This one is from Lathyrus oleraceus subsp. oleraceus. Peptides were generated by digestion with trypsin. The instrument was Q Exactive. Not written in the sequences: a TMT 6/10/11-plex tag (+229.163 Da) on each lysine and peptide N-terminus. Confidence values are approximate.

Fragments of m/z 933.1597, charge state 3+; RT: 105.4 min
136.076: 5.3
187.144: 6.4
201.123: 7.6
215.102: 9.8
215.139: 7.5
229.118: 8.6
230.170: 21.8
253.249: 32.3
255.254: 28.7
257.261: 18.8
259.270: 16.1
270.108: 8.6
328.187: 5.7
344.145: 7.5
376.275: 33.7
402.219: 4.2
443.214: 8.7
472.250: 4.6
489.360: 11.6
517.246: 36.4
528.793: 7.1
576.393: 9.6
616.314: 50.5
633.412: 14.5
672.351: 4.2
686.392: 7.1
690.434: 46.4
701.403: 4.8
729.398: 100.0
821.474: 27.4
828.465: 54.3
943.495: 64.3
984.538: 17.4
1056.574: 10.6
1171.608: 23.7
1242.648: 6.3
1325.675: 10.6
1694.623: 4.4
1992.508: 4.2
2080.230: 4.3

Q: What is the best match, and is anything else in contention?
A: GDDVIVDLDATLEDLYMGGSLK, probability 99%

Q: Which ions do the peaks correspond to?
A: [(729.398, "b5+"), (943.495, "b7+"), (828.465, "b6+"), (616.314, "b4+"), (690.434, "y5+"), (517.246, "b3+"), (376.275, "y1+"), (821.474, "y6+"), (1171.608, "b9+"), (230.170, "cleaved tag"), (984.538, "y7+"), (633.412, "y4+"), (489.360, "y2+"), (1325.675, "b11-H2O+"), (1056.574, "b8+"), (215.102, "internal DV"), (576.393, "y3+"), (443.214, "internal DDVI"), (229.118, "internal DL"), (201.123, "internal SL"), (215.139, "internal TL"), (344.145, "internal DLD"), (187.144, "internal TL-CO"), (1242.648, "b10+"), (328.187, "internal DVI"), (136.076, "imm. Y"), (701.403, "a5+"), (402.219, "b2+")]

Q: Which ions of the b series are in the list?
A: b2, b3, b4, b5, b6, b7, b8, b9 and b10.